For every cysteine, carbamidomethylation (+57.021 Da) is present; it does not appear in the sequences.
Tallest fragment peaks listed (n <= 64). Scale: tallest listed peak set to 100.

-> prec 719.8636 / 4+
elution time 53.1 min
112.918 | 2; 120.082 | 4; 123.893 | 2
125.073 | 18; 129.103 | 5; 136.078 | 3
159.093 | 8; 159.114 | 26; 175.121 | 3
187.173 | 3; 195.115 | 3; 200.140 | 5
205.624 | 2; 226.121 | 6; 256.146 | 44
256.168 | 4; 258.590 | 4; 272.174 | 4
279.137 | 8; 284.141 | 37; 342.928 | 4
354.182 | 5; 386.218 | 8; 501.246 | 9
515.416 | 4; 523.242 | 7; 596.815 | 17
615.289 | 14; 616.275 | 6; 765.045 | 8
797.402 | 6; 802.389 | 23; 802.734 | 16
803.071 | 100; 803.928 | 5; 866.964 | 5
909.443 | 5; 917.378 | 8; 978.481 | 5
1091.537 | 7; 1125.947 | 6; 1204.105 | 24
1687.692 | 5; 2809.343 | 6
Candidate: SVPWPQGAVHFNLLDVAKDWN[+0.9840]DNPR
Confidence: strong
Modified residues: deamidation on N21 | Calculated monoisotopic mass: 2875.4042 Da | Precursor error: +7.3 ppm | Bonds covered: 9 of 24 | Protein's organism: Homo sapiens | Observed mass: 2875.425 Da
Explained peaks:
Imm-F	120.08
Imm-W	159.09
a2+	159.11
y1+	175.12
internal-AK	200.14
internal-PQ	226.12
internal-PW-CO	256.15
a3+	256.17
y2+	272.17
internal-PW	284.14
internal-PQGA	354.18
y3+	386.22
y4+	501.25
y8++	523.24
y5+	616.28
y21+++	803.07
y7+	917.38
y19++	1091.54
y21++	1204.11

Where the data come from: Species of origin: Homo sapiens. Protein digestion was performed with trypsin. Method used for fragmentation: HCD.